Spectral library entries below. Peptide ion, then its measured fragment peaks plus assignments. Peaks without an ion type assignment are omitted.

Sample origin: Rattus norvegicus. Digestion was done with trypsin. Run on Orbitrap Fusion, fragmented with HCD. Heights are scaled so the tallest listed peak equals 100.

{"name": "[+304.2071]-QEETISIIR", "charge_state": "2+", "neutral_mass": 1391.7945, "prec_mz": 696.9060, "peaks": [[158.093, 13, "y1-NH3"], [175.119, 100, "y1"], [201.124, 8, "int(IS)"], [271.177, 23, "y2-NH3"], [288.204, 11, "y2"], [305.215, 13, "intact tag"], [342.130, 8, "int(EET-H2O)"], [360.141, 7, "int(EET)"], [384.261, 4, "y3-NH3"], [401.288, 8, "y3"], [405.279, 5, "a1"], [433.274, 16, "b1"], [471.293, 4, "y4-NH3"], [488.320, 16, "y4"], [534.321, 5, "a2"], [562.317, 14, "b2"], [601.406, 12, "y5"], [663.365, 5, "a3"], [691.360, 29, "b3"], [702.452, 32, "y6"], [774.396, 16, "b4-H2O"], [792.407, 31, "b4"], [831.495, 23, "y7"], [887.479, 4, "b5-H2O"], [905.492, 7, "b5"], [960.539, 11, "y8"], [974.513, 19, "b6-H2O"], [992.524, 17, "b6"], [1087.595, 4, "b7-H2O"], [1088.595, 4, "b7-H2O iso1"]]}
Confidence in the match: 0.99